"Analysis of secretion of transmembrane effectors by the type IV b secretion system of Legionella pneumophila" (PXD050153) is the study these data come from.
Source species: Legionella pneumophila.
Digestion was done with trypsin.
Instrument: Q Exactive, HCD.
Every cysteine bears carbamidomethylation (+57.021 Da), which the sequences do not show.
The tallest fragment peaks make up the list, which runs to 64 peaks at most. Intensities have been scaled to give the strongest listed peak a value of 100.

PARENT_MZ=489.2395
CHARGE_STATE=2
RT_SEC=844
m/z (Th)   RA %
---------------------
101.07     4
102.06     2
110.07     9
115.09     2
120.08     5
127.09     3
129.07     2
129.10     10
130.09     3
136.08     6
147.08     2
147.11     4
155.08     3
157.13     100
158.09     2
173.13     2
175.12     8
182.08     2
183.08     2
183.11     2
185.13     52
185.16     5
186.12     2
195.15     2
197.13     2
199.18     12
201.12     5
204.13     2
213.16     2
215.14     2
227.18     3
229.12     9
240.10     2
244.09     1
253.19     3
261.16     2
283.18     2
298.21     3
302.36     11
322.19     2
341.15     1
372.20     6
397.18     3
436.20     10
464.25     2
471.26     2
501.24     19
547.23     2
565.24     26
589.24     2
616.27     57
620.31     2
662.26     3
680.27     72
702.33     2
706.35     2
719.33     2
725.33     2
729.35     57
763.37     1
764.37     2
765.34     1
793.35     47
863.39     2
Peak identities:
175.12  y1 +R
436.20  y3 +NM[+15.9949]
565.24  y4 +E
680.27  y5 +D
793.35  y6 +I
397.18  y6++
185.13  b2 +AL
298.21  b3 +I
158.09  y1-NH3
372.20  y3-CH4SO
501.24  y4-CH4SO
547.23  y4-H2O
616.27  y5-CH4SO
662.26  y5-H2O
729.35  y6-CH4SO
157.13  a2
199.18  int LI-CO
201.12  int ID-CO
227.18  int LI
229.12  int ID
244.09  int EN
102.06  Imm-E
Proposed peptide: ALIDENM[+15.9949]R
ID confidence: high
Also possible: nothing close
Mods: oxidation on M7
Molecular formula: C39H68N12O15S
Theoretical neutral mass: 976.4648 Da
Precursor error: -0.3 ppm
Explained intensity: 81%
Cleavages seen: 5 of 7
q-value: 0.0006
From protein: Cell shape-determining protein MreC (mreC, A0A0C9NKP6)
Taxon: Legionella pneumophila
Measured neutral mass: 976.464 Da